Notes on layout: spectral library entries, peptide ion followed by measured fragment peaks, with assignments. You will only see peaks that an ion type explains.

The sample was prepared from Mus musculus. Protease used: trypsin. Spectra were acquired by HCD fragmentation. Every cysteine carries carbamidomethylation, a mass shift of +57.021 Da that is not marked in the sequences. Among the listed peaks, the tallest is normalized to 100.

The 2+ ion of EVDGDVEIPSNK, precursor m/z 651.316
> 129.1021 8 = y1-18
> 130.0863 2 = y1-17
> 147.1130 3 = y1
> 173.0555 4 = internal-DG
> 201.1231 60 = a2
> 211.1074 15 = b2-18
> 229.1180 14 = b2
> 244.1289 3 = y2-17
> 261.1566 13 = y2
> 272.1244 3 = internal-VDG
> 281.1252 3 = internal-PSN-18
> 288.0824 25 = internal-DGD
> 299.1351 5 = internal-PSN
> 326.1337 9 = b3-18
> 344.1452 3 = b3
> 348.1886 8 = y3
> 383.1553 4 = b4-18
> 401.1664 2 = b4
> 427.2280 9 = y4-18
> 428.2139 8 = y4-17
> 445.2401 100 = y4
> 498.1824 22 = b5-18
> 516.1924 11 = b5
> 558.3244 14 = y5
> 597.2554 4 = b6-18
> 669.3557 3 = y6-18
> 687.3654 14 = y6
> 786.4344 10 = y7
> 901.4633 3 = y8
> 958.4822 7 = y9
> 1073.5103 14 = y10
Certainty: confident

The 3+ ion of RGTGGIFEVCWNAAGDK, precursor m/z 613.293
> 120.0806 100 = F immonium
> 129.1019 44 = y1-18
> 130.0860 17 = y1-17
> 133.0431 29 = C(cam) immonium
> 147.1128 47 = y1
> 159.0923 23 = W immonium
> 319.1619 24 = y3
> 390.1980 20 = y4
> 429.2207 12 = b5
> 461.2321 22 = y5
> 514.3088 28 = a6
> 542.3038 59 = b6
> 575.2830 31 = y6
> 671.3667 11 = b7-18
> 689.3745 36 = b7
> 761.3488 44 = y7
> 790.4188 24 = a8
> 818.4137 86 = b8
> 917.4871 17 = b9
> 921.3904 36 = y8
Certainty: confident